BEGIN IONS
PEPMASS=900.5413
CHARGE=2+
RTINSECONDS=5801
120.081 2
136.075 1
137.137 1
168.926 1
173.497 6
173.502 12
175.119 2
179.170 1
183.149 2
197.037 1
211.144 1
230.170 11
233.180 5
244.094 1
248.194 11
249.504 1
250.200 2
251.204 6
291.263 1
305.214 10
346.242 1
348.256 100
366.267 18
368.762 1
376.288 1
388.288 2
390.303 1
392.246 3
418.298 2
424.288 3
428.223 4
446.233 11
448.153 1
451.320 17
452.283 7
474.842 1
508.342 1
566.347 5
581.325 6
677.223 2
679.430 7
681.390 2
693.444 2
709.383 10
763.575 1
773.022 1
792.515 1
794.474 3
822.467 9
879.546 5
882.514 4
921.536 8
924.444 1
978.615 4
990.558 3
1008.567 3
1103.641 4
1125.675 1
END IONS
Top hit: (+304.21)-FEQIVSILDK(+304.21)
Est. probability: 0.99
Modified residues: a TMTpro tag on the N-terminus and a TMTpro tag on K10
Elemental formula: C71[13C]14H140N14[15N]4O23
Calculated mass: 1799.0690 Da
Mass error: -0.5 ppm
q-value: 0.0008
Protein: Ephrin type-A receptor 3 (Epha3, O08680)
Assignments:
- 451.320: y1
- 566.347: y2
- 679.430: y3
- 792.515: y4
- 879.546: y5
- 978.615: y6
- 452.283: b1
- 581.325: b2
- 709.383: b3
- 822.467: b4
- 921.536: b5
- 1008.567: b6
- 990.558: b6-H2O
- 1103.641: b7-H2O
- 424.288: a1
- 681.390: a3
- 794.474: a4
- 120.081: Imm-F
- 305.214: cleaved tag

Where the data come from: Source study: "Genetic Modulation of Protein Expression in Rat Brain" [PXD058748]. The specimen is from Rattus norvegicus. Experimental condition: material: whole brain. Protease for the digest: trypsin. Instrument used: Orbitrap Fusion. Fragmentation used: HCD.